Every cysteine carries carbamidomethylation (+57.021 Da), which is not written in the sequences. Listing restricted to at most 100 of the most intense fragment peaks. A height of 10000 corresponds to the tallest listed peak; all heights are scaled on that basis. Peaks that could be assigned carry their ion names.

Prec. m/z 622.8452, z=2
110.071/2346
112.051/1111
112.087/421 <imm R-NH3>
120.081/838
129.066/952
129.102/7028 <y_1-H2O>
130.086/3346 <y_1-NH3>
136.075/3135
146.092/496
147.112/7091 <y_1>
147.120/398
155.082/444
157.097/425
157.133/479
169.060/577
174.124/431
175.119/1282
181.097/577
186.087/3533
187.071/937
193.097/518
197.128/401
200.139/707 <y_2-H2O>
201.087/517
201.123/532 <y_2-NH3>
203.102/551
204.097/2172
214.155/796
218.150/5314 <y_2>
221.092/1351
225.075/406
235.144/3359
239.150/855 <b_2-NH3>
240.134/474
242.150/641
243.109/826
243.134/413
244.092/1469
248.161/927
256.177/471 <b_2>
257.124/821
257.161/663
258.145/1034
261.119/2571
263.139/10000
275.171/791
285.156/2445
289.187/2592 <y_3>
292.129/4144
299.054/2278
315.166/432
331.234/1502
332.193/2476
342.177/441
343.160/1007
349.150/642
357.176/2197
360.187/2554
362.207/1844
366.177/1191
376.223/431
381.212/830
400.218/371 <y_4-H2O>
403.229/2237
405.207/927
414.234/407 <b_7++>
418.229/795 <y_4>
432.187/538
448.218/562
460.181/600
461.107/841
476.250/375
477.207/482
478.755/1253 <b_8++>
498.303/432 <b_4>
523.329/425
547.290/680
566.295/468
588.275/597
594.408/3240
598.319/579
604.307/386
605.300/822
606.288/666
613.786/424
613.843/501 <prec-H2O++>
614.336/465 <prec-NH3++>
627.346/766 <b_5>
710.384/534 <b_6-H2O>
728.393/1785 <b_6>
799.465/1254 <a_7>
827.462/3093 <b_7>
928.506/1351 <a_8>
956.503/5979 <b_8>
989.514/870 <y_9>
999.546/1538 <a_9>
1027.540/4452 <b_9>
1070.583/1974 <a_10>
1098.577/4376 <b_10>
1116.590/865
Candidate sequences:
  VRLEETVEAAK | 99%
Modifications: none | Calculated mass: 1243.6772 Da | Precursor mass error: -1.1 ppm | Share of listed intensity explained: 41% | Neutral mass: 1243.676 Da | Residues whose order the peaks leave open: V1-R2, L3-E4

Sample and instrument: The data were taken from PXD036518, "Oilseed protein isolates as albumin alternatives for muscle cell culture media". Protease used: trypsin. Instrument used: Orbitrap Exploris 480. Fragmentation used: HCD.